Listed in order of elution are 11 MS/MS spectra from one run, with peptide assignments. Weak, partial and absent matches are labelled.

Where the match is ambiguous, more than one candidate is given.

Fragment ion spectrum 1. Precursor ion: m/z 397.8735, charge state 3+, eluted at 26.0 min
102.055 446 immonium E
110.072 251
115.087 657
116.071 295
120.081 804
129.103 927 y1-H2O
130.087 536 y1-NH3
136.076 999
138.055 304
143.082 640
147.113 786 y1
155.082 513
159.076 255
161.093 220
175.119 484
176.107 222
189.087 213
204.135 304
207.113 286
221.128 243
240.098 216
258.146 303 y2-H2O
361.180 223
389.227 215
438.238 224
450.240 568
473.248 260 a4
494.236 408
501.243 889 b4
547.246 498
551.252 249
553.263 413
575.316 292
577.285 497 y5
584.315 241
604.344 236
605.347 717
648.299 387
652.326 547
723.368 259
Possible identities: {"TRNELTAEEK picked at isotope +1": "moderate, 80%"}

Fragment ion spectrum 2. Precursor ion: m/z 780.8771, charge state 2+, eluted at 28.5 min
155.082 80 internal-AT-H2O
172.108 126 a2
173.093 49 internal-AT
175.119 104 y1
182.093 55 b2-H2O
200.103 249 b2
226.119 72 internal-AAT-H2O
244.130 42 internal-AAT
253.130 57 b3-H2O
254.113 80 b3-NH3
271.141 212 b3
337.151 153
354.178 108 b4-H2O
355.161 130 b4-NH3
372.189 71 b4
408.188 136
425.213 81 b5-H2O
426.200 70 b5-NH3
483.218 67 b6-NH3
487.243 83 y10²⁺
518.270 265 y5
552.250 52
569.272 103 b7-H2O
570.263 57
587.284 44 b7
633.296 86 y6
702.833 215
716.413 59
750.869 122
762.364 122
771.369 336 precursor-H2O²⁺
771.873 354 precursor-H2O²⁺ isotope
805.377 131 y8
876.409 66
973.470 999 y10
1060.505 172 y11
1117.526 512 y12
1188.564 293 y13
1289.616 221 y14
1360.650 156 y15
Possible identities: {"QAATAGSPATAN[+0.9840]GSAQR picked at isotope +1": "high, 90%"}
Monoisotopic mass: 1558.7336 Da
Order not shown by the fragments: Q1-A2, P8-A9, T10-A11, G13-Q16

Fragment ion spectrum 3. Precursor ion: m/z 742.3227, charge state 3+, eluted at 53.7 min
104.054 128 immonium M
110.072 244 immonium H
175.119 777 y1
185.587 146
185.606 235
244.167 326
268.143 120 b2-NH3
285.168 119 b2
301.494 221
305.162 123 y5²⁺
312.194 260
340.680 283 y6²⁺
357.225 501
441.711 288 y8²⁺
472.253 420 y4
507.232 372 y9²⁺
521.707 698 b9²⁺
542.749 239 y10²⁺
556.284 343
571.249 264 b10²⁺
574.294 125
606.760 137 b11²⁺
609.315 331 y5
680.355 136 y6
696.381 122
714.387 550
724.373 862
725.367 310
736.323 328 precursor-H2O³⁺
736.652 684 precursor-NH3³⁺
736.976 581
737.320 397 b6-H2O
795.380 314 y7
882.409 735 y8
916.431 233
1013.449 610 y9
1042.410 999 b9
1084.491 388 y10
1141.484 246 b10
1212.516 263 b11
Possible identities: {"QRPEEDDGDVAMSDAHD[+14.0157]APR": "moderate, 70%", "QRPEEDDGDVAMSDAHDAPR[+14.0157]": "very low, 15%"}
These differ only in where the modification sits.

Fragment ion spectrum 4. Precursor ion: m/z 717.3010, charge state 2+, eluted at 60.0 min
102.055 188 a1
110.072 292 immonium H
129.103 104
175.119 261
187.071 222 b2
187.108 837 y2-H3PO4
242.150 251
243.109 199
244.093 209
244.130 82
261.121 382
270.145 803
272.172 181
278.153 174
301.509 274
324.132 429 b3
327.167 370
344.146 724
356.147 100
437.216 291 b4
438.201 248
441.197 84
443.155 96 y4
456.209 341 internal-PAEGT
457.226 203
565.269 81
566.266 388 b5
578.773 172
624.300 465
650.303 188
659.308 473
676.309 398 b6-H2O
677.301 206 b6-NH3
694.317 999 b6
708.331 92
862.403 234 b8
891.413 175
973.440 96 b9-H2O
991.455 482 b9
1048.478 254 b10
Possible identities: {"EGHLEQPAEGTS[+79.9663]V": "high, 90%", "EGHLEQPAEGT[+79.9663]SV": "very low, 5%"}
These differ only in where the modification sits.
Monoisotopic mass: 1432.5872 Da
Error: +0.2 ppm
Order not shown by the fragments: E1-G2, P7-A8, T11-V13

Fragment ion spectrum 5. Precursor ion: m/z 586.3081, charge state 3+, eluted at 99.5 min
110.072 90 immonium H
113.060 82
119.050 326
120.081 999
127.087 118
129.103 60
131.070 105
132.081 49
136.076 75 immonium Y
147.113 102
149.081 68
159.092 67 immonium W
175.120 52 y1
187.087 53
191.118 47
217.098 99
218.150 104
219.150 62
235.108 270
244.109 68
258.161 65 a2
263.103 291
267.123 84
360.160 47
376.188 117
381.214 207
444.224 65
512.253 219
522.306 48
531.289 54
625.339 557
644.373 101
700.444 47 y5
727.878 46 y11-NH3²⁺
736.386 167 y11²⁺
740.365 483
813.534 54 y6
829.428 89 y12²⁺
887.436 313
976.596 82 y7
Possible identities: {"VWNDEHYIK[+57.0215]LQVR": "very low, 35%"}

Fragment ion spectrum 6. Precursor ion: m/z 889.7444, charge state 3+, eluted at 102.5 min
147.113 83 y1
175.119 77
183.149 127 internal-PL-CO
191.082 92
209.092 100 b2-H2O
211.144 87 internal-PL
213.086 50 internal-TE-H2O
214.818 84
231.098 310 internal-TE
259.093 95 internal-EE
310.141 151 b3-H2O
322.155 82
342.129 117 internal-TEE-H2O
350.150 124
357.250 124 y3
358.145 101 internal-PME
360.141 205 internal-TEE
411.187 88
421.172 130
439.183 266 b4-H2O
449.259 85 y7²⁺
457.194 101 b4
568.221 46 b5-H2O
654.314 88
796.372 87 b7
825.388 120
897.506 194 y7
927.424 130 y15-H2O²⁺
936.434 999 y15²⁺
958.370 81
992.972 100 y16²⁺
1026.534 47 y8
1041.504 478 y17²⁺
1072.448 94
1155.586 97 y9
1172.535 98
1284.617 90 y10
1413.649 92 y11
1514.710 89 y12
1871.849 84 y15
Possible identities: {"EPTEEPLPMETEEEEPK[+57.0215]EEPIK": "low, 60%", "EPTEEPLPMETEEEEPKE[+57.0215]EPIK": "very low, 5%", "EPTEEPLPMETEEEEPKEE[+57.0215]PIK": "very low, 5%"}
These differ only in where the modification sits.

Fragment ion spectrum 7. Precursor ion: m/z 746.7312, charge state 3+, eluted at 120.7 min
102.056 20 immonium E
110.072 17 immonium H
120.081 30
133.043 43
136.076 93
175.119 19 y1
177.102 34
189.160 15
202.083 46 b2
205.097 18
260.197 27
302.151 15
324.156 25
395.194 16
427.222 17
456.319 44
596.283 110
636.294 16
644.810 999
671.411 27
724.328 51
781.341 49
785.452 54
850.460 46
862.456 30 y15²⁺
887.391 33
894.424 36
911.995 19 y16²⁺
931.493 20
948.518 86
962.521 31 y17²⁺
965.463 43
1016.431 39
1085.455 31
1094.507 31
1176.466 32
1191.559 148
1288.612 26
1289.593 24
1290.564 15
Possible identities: {"SNLTVDAVK[+57.0215]LHNELQSGSLR": "very low, 20%", "SNLTVDAVKLH[+57.0215]NELQSGSLR": "very low, 10%"}
These differ only in where the modification sits.

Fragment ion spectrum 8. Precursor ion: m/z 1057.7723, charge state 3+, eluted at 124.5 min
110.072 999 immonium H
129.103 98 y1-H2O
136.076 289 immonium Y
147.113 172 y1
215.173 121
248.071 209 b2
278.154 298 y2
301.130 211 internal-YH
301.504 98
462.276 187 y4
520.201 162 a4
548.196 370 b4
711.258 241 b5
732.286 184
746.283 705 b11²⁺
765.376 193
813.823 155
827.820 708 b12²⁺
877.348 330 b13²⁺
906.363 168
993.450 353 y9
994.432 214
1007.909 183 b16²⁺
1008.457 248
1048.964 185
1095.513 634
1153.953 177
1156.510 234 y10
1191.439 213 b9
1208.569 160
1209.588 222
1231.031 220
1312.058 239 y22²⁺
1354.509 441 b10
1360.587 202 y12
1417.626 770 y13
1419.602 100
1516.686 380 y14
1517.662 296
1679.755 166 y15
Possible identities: {"SC[+57.0215]YHYYTSEYHYVGGFYGAC[+57.0215]NEALMK picked at isotope +1": "very high, 99%"}
Monoisotopic mass: 3169.3045 Da
Order not shown by the fragments: S1-C2, Y3-H4, Y6-E9, G15-F16, G18-E22, A23-L24

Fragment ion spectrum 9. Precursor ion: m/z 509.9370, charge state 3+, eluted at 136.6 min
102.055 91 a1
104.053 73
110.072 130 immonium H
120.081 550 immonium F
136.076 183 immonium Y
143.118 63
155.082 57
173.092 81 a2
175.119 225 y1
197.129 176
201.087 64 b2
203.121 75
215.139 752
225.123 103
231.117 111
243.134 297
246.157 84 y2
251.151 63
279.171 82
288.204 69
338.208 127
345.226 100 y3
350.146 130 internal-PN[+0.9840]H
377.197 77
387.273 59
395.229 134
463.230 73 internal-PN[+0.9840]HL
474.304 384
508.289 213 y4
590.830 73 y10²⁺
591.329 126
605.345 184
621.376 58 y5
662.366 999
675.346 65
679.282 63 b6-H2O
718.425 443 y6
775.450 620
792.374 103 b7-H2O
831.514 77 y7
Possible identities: {"EAFPN[+0.9840]HLPLYVAR": "high, 95%"}
Monoisotopic mass: 1526.7882 Da
Error: +0.7 ppm
Order not shown by the fragments: E1-A2, P4-H6

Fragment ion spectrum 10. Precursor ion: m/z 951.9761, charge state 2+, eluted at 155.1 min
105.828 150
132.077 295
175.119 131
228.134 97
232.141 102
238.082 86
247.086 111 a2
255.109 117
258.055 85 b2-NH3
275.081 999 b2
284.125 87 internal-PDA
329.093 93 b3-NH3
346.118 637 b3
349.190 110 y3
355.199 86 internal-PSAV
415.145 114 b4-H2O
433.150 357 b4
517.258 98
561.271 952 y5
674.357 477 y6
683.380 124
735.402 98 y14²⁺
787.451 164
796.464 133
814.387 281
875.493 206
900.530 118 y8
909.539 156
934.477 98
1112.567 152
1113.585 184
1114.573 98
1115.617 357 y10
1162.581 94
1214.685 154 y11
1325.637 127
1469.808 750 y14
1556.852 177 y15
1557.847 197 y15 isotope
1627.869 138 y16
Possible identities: {"NC[+57.0215]ASPSAVSQLILPDAMK picked at isotope +1": "very high, 99%"}
Monoisotopic mass: 1900.9387 Da
Order not shown by the fragments: N1-C2, P5-A7, S9-Q10, P14-D15, A16-K18

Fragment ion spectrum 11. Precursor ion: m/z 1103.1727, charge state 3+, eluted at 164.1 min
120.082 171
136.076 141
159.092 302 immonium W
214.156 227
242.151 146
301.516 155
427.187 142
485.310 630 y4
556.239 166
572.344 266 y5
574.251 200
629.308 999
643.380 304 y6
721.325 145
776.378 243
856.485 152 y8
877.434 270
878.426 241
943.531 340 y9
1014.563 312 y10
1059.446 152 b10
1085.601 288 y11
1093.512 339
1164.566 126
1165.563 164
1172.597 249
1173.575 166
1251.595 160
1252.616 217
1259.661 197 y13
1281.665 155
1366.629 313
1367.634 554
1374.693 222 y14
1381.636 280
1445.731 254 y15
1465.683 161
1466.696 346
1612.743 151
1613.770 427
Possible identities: {"M[+15.9949]SSSTSHPDLLGGWDSWADSSAASNVASPQLK picked at isotope +2": "high, 90%"}
Monoisotopic mass: 3304.4942 Da
Order not shown by the fragments: M1-L10, L11-W17, N25-V26, P29-K32

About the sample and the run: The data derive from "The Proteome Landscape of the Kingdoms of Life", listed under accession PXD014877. Recorded for this sample: organism: Gallus gallus; fraction: high-pH fraction 7. Proteolysis: trypsin. Fragmentation: HCD; instrument: Q Exactive.